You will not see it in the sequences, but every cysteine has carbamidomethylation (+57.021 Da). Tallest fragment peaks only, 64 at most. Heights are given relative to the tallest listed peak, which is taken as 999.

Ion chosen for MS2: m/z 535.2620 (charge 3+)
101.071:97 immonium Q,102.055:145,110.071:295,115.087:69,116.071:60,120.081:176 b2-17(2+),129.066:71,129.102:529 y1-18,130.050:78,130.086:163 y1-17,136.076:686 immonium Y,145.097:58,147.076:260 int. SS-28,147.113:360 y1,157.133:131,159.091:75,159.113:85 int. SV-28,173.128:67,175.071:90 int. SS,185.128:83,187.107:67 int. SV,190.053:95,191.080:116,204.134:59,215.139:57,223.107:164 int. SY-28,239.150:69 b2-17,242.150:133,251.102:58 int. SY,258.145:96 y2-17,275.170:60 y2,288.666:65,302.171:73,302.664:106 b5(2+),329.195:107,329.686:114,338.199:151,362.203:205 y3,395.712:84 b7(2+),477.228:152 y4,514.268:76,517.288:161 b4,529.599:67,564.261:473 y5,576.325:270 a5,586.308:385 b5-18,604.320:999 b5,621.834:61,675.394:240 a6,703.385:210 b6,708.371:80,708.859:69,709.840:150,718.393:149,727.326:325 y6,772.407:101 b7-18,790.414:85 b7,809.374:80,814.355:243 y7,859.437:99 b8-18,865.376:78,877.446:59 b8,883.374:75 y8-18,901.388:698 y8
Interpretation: VRFNSVSSYSDSQK (prob. 99%)
Mods: none
Calculated monoisotopic mass: 1602.7638 Da
Error: +0.2 ppm
Share of listed intensity explained: 73%
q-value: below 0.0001
From protein: Nitric oxide synthase 1 (NOS1, P29475)
Protein's organism: Homo sapiens

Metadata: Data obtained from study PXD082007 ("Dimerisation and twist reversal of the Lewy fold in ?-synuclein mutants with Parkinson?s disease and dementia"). Biological source: Homo sapiens. Experimental condition: material: brain; extract: sarkosyl-insoluble fraction; clinical group: Parkinson's disease; method: label-free LC-MS/MS, Q Exactive Plus. Proteins were digested with trypsin. For these spectra the fragmentation method was HCD.